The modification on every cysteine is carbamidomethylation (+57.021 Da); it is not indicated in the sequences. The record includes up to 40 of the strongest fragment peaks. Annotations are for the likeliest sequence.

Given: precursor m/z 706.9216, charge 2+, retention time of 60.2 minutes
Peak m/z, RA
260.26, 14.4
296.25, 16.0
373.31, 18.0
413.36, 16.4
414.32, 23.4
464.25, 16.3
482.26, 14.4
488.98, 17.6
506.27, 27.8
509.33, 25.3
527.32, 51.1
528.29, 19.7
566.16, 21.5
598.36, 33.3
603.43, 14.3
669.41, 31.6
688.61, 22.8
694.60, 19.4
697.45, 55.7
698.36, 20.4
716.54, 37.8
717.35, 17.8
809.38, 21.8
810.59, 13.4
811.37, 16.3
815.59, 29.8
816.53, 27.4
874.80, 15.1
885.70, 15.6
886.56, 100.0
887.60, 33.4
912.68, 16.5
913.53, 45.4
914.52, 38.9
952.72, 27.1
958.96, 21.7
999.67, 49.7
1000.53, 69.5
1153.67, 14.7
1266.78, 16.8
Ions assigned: 260.26 [y_2 +LK], 373.31 [y_3 +L], 603.43 [y_5 +DN(deam)], 716.54 [y_6 +I], 815.59 [y_7 +V], 886.56 [y_8 +A], 999.67 [y_9 +L], 414.32 [b_4], 527.32 [b_5 +L], 598.36 [b_6 +A], 697.45 [b_7 +V], 1153.67 [b_11], 1266.78 [b_12 +L], 509.33 [b_5-18], 528.29 [b_5 M+1], 698.36 [b_7 M+1], 717.35 [y_6 M+1], 887.60 [y_8 M+1]
ID: VADKLAVIDN(deam)LLK
Confidence in the match: 95%
Mods: deamidation on N10
Formula: C64H113N15O20
Calculated monoisotopic mass: 1411.8286 Da
Explained intensity: 52%
Backbone bonds with an ion: 8 of 12
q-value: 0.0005
Observed mass: 1411.829 Da
Residues whose order the peaks leave open: V1-K4, D9-N10

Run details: Origin (species): Cutibacterium granulosum DSM 20700. The enzyme used for digestion was trypsin. Measured on Orbitrap Fusion Lumos (CID). Fragment m/z values are accurate only to about 0.5.